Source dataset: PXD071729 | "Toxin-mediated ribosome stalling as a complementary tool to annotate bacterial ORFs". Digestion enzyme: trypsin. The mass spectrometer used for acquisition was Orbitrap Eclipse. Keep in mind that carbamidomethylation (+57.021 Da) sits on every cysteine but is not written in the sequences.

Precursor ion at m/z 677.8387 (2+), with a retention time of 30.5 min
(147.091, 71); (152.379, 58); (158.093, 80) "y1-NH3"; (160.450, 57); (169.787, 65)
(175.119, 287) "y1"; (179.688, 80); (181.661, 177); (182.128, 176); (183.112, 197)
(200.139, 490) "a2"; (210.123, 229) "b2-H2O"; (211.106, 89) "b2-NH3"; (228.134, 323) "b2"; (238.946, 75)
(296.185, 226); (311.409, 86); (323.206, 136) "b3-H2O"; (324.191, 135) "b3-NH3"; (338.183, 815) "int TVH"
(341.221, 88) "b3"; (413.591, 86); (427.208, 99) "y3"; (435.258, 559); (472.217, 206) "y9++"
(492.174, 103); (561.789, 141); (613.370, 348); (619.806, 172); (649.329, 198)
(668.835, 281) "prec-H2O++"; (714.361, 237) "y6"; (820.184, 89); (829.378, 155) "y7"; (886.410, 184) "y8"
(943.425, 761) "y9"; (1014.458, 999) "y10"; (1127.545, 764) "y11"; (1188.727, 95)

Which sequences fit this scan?
QVIAGGDSTVHDR 99%

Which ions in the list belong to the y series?
y1, y3, y6, y7, y8, y9, y10 and y11.